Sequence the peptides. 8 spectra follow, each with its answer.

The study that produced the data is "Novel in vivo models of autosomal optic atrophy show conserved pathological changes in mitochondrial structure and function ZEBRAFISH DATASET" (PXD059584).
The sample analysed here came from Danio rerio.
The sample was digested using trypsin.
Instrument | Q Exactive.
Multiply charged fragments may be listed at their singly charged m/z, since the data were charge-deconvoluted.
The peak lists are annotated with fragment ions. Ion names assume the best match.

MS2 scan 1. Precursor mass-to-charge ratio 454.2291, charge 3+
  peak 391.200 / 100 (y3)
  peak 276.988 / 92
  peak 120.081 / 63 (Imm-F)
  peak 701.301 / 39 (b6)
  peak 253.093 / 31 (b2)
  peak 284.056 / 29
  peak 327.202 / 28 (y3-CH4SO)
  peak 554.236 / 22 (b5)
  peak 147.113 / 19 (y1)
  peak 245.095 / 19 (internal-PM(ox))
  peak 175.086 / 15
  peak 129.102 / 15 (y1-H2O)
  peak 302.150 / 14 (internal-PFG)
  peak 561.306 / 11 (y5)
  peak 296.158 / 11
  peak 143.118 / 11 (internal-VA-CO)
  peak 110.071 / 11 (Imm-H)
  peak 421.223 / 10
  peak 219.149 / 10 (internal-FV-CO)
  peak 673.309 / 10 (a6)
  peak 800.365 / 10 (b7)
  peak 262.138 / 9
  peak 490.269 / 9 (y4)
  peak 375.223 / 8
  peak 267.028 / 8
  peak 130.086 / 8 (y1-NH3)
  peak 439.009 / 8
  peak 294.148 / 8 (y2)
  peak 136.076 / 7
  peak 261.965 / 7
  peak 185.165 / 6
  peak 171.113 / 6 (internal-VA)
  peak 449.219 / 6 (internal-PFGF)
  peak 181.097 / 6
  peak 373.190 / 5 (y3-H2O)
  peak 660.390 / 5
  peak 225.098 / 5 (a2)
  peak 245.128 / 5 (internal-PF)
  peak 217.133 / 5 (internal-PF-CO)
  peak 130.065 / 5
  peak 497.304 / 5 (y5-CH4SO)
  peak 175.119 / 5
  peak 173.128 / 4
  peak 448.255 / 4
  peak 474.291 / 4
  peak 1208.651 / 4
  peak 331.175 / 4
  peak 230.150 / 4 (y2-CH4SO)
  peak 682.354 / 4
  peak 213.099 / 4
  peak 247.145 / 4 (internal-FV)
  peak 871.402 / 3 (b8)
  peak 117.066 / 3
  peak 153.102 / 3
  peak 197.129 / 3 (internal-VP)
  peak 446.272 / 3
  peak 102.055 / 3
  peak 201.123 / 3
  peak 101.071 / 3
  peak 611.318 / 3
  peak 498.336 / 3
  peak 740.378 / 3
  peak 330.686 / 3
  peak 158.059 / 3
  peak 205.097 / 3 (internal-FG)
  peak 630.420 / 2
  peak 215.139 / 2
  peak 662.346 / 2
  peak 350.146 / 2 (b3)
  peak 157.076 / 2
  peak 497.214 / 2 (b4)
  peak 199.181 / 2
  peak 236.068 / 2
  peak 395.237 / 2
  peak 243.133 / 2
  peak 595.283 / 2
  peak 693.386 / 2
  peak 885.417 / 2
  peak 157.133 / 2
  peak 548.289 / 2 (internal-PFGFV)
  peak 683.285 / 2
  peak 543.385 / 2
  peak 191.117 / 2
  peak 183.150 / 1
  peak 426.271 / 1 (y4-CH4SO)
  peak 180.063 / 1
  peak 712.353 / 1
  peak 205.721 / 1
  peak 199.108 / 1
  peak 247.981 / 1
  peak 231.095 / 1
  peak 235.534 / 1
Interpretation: DHPFGFVAVPM(ox)K 99%
Formula: C64H93N15O16S
Calculated mass: 1359.6645 Da
Backbone bonds with an ion: 10 of 11
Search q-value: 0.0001

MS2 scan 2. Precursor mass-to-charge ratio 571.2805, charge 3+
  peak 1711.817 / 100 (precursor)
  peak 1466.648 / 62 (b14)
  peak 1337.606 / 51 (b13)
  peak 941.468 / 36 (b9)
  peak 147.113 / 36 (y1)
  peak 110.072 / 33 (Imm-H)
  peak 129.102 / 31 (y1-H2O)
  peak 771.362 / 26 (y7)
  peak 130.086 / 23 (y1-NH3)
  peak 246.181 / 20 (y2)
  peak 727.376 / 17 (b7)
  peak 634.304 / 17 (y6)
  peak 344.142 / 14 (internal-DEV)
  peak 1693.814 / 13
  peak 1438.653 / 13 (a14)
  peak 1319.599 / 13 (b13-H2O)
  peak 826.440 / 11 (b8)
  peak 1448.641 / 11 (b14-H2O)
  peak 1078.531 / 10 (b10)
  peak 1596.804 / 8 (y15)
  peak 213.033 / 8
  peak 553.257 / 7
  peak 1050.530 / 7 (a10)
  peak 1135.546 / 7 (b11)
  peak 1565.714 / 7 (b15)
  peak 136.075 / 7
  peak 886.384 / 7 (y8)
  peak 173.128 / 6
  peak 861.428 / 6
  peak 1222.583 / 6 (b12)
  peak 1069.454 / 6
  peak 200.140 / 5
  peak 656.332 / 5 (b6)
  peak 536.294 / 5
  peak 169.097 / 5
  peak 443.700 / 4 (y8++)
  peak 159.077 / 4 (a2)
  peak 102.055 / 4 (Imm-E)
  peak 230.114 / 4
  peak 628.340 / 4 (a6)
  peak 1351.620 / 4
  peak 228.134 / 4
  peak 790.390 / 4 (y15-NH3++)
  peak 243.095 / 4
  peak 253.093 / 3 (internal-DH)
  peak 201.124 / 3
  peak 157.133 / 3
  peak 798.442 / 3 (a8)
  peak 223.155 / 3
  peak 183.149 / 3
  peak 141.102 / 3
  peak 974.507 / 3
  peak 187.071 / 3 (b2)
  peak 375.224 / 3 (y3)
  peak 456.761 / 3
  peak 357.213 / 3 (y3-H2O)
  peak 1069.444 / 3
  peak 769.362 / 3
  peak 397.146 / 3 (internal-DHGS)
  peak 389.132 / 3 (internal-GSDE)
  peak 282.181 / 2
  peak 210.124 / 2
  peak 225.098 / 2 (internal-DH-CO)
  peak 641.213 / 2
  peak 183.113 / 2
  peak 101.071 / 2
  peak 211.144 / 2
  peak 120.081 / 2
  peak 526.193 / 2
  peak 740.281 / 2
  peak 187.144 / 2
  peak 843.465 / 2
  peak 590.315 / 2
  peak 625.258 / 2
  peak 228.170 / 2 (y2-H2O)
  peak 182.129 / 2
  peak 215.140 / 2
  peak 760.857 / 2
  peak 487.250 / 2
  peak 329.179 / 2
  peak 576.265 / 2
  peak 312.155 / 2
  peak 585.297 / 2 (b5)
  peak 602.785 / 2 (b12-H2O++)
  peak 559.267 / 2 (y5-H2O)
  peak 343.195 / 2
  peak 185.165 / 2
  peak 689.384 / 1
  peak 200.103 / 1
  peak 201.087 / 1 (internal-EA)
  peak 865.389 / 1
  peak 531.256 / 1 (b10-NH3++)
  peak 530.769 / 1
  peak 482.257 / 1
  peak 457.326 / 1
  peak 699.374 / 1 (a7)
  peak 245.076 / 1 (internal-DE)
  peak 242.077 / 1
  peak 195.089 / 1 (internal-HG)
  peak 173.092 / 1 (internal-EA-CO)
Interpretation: DALREAAVDHGSDEVK 99%
Formula: C70H114N22O28
Calculated mass: 1710.8173 Da
Backbone bonds with an ion: 13 of 15
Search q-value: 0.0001

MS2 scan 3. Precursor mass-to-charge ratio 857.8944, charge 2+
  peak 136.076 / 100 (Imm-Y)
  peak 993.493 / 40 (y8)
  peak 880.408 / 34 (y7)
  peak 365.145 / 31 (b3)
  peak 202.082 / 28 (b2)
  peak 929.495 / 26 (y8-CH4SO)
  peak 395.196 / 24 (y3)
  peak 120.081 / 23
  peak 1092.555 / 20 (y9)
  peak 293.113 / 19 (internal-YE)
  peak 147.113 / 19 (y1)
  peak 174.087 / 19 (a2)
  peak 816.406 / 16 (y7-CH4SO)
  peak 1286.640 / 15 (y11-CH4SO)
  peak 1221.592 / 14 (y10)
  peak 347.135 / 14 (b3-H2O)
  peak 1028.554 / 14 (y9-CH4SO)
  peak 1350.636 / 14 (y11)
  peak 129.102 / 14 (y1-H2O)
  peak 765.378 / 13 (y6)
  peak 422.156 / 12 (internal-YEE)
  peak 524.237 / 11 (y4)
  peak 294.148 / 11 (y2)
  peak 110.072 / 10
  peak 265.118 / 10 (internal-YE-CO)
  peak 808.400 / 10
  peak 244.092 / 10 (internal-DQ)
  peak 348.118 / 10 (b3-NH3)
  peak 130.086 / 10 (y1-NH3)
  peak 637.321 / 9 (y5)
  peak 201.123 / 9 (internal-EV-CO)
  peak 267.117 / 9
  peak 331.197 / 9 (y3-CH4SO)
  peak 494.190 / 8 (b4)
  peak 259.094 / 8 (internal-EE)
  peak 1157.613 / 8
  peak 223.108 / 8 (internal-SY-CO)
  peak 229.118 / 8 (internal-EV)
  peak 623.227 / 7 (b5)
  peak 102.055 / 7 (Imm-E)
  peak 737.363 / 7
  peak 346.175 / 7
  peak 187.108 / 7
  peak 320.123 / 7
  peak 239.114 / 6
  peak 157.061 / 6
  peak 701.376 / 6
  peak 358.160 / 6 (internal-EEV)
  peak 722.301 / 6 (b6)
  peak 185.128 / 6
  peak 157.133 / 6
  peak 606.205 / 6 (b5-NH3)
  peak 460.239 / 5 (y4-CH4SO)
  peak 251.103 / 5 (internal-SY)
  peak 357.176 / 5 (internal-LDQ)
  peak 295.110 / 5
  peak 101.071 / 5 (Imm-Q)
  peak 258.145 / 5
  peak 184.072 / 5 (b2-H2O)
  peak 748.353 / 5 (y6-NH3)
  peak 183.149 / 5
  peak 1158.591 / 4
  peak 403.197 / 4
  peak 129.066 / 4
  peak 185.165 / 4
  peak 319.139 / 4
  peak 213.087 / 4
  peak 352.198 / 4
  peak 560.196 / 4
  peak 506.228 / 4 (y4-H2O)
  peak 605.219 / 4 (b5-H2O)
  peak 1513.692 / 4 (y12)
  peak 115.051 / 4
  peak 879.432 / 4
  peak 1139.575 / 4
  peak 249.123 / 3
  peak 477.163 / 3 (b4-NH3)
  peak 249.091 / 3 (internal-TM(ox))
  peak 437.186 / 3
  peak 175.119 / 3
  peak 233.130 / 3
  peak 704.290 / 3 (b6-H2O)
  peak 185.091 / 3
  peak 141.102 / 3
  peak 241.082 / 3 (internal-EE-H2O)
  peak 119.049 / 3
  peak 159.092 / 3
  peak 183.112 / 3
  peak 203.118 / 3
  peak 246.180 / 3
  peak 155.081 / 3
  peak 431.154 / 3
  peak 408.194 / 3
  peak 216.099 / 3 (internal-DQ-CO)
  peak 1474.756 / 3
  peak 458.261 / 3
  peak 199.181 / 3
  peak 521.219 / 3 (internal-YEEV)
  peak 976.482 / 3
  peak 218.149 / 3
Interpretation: NSYEEVLDQLETM(ox)K 99%
Formula: C72H115N17O29S
Calculated mass: 1713.7767 Da
Backbone bonds with an ion: 12 of 13
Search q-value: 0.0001

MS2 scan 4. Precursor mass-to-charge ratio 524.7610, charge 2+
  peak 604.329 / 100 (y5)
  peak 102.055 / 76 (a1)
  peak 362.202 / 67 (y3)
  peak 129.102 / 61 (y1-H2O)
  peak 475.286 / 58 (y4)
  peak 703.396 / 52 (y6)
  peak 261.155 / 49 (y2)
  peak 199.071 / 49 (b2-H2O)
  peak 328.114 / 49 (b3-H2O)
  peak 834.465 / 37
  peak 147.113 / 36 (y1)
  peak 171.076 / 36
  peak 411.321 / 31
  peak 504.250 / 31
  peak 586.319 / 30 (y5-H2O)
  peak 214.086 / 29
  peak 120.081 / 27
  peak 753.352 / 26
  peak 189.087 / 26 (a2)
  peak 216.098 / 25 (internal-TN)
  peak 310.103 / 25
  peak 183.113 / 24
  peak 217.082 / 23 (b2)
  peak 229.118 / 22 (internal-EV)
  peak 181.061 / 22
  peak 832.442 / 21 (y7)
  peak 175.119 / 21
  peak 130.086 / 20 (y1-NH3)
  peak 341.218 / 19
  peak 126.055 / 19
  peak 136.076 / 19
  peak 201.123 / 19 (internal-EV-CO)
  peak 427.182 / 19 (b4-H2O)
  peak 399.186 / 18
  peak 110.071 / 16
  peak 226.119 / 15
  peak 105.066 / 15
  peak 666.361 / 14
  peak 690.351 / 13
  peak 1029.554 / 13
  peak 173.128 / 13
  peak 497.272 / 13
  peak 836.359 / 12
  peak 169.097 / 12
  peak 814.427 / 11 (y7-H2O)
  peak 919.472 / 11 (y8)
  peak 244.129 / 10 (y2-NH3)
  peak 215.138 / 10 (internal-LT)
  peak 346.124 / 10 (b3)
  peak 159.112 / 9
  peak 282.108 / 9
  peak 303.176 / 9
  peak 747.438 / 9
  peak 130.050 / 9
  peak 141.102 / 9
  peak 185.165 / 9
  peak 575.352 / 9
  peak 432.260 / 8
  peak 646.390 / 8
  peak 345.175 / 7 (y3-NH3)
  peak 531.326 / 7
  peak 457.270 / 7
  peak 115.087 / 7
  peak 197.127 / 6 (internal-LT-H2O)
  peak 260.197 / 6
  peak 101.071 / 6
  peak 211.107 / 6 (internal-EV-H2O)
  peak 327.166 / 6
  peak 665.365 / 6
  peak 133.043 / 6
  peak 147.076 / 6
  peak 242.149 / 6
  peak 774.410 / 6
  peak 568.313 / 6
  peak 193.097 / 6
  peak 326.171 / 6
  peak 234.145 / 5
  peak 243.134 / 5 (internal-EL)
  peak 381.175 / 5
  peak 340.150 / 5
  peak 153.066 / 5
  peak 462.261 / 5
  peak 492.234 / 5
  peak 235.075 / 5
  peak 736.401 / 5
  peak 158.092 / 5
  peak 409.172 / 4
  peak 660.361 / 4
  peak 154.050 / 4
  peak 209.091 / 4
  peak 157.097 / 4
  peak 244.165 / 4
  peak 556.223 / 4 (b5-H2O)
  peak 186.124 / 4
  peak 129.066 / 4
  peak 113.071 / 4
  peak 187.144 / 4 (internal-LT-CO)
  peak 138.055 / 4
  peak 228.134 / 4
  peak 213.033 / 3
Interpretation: ESEVELTNK 99%
Formula: C43H73N11O19
Calculated mass: 1047.5084 Da
Backbone bonds with an ion: 8 of 8
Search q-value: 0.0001

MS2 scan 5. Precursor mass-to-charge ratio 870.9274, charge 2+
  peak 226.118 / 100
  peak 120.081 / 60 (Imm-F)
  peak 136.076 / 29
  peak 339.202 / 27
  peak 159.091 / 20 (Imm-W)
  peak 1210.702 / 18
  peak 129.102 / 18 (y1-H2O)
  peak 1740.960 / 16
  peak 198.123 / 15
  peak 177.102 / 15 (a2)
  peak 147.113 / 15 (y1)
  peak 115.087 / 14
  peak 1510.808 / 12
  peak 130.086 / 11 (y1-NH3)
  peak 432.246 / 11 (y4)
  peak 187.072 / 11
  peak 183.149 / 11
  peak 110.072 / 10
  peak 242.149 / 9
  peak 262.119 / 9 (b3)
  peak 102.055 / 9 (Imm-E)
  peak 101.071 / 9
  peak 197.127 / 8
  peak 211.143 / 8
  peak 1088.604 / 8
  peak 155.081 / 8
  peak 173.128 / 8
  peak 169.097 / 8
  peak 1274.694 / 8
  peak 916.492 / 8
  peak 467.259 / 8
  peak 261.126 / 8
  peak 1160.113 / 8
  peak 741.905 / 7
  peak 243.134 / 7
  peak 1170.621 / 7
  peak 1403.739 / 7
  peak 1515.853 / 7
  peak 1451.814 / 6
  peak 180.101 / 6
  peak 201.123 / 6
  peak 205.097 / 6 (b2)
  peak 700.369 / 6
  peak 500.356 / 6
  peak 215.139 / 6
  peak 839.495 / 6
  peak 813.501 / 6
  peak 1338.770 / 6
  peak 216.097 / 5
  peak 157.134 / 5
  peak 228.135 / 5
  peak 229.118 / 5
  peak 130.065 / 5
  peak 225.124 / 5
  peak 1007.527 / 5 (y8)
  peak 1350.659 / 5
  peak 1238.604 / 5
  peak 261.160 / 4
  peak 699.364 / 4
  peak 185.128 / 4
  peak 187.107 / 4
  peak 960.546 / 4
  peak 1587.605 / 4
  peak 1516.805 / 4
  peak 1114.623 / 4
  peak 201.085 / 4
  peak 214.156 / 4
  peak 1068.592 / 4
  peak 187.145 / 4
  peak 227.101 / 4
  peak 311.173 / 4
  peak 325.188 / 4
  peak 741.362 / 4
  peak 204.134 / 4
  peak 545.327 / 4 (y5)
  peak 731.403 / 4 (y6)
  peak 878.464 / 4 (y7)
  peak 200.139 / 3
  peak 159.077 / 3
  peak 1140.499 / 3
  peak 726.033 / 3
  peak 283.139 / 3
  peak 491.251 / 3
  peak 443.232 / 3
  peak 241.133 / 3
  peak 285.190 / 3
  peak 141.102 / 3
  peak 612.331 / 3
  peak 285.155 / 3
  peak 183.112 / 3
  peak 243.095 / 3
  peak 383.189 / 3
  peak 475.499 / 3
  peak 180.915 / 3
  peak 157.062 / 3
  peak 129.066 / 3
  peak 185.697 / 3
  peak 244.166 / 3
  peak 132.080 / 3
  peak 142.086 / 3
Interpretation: GFGELTEEFWLGLDK 99%
Formula: C82H117N17O25
Calculated mass: 1739.8407 Da
Backbone bonds with an ion: 8 of 14
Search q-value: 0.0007

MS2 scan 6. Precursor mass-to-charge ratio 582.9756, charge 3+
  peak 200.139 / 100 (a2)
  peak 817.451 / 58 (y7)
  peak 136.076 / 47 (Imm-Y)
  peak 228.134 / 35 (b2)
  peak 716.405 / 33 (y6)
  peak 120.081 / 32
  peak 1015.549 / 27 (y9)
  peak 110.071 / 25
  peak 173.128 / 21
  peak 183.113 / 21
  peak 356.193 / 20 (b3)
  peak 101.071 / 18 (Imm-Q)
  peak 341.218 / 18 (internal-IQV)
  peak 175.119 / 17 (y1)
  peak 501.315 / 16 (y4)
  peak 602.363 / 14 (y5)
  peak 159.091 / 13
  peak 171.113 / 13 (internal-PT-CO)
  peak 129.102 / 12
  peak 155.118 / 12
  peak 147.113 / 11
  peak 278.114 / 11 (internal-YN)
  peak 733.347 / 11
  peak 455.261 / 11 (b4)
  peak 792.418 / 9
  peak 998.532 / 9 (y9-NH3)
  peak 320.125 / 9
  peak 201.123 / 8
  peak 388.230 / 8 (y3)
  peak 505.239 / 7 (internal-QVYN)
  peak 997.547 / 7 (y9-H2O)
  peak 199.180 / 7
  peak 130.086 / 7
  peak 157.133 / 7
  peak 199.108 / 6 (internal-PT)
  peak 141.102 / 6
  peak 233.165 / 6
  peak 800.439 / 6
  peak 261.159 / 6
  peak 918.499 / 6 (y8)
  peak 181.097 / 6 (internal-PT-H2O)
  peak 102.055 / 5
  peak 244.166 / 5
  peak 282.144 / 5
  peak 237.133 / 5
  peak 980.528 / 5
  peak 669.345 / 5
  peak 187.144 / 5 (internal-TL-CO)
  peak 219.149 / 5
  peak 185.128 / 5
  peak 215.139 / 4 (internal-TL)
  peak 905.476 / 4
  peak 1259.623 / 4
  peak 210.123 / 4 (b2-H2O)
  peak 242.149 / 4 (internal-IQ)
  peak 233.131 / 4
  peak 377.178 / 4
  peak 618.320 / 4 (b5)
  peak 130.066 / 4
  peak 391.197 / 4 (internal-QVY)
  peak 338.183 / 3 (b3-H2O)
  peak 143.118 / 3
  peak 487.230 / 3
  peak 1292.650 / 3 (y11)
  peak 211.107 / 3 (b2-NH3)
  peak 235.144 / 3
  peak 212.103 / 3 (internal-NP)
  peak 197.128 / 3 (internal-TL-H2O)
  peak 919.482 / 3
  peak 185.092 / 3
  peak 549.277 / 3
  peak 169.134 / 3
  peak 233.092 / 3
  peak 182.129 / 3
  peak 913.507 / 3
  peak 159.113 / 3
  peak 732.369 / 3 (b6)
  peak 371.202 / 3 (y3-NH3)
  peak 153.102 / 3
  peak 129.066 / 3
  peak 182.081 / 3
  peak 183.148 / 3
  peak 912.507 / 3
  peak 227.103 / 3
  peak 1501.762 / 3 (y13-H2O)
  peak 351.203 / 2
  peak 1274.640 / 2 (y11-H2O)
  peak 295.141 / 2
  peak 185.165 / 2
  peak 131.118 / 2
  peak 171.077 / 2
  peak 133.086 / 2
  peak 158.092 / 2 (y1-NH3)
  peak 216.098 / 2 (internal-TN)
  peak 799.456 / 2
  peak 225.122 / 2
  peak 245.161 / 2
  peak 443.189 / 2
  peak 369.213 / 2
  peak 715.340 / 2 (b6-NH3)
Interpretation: NIQVYNPTTNTLNVR 99%
Formula: C75H123N23O25
Calculated mass: 1745.9060 Da
Backbone bonds with an ion: 12 of 14
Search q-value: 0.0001

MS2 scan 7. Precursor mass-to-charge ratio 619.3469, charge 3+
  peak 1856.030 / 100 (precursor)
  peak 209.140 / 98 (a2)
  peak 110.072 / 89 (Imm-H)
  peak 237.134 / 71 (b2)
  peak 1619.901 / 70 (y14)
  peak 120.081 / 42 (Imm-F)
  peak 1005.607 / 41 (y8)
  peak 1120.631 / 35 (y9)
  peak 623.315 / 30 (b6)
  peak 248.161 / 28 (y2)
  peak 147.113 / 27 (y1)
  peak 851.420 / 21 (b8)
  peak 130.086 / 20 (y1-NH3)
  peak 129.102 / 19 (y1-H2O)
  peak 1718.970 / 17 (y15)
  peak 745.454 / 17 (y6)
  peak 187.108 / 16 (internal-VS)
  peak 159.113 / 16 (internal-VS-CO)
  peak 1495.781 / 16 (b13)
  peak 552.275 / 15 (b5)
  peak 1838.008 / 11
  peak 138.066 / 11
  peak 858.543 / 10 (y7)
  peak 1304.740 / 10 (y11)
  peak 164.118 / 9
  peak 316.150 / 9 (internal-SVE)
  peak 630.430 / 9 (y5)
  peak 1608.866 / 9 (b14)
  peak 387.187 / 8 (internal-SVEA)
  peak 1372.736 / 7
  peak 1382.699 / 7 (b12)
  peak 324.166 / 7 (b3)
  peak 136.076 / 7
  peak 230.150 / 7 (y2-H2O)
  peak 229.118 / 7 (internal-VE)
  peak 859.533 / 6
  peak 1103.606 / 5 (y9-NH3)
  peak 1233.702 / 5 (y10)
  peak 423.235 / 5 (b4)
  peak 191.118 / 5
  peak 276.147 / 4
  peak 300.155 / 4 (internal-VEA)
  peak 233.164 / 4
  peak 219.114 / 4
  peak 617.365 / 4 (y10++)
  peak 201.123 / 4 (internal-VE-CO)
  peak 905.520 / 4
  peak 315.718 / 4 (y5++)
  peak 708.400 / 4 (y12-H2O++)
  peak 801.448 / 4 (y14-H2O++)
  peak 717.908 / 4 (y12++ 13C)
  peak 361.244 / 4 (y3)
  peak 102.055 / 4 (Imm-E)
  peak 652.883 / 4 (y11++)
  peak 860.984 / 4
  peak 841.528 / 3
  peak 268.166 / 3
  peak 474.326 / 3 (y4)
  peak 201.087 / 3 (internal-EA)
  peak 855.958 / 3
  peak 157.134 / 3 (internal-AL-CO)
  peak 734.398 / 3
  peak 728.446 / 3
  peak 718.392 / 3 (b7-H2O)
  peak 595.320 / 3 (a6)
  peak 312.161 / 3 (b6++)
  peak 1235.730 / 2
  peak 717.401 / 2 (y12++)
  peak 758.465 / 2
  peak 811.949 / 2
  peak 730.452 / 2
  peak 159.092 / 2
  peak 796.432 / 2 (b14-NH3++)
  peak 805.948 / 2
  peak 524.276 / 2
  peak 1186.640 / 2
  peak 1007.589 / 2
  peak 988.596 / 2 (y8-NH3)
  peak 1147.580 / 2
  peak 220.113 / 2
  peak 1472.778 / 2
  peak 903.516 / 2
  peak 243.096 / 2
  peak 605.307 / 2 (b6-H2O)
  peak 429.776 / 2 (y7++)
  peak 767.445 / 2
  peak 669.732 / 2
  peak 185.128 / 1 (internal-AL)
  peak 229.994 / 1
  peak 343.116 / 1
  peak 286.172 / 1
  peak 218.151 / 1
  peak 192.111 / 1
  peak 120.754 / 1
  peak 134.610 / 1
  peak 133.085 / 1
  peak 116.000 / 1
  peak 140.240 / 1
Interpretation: HVSVEALDFIDRLLTK 99%
Formula: C84H138N22O25
Calculated mass: 1855.0203 Da
Backbone bonds with an ion: 15 of 15
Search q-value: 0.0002

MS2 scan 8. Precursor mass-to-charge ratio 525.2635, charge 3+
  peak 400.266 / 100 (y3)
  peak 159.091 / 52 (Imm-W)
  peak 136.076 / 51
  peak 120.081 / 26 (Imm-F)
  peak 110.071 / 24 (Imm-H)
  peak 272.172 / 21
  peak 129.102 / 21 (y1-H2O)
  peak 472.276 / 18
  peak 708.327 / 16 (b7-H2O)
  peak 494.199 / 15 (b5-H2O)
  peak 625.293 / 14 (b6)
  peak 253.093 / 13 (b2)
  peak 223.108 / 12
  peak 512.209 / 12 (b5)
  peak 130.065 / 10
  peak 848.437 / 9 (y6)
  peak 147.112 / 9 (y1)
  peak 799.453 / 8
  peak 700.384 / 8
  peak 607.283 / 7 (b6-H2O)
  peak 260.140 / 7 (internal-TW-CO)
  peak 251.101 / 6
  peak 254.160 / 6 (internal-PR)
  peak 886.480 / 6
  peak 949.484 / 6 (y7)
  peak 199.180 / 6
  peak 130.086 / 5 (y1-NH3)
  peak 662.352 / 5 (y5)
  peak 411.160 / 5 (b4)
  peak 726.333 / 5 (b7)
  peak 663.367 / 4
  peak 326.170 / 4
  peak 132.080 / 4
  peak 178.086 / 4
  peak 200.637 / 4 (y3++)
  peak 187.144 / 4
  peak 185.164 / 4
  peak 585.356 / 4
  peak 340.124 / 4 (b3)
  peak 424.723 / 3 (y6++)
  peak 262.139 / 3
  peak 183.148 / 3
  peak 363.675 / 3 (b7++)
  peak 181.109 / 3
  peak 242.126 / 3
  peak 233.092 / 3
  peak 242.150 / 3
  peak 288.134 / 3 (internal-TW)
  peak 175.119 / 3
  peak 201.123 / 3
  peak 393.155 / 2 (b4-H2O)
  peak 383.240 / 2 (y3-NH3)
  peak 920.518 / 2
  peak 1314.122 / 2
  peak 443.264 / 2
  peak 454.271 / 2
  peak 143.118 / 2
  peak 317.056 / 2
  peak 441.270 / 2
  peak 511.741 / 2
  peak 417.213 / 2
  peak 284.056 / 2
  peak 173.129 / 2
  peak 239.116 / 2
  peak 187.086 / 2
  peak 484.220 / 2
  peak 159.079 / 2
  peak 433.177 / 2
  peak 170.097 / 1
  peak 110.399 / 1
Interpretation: HDSATLTWFDPRK 99%
Formula: C71H104N20O21
Calculated mass: 1572.7685 Da
Backbone bonds with an ion: 9 of 12
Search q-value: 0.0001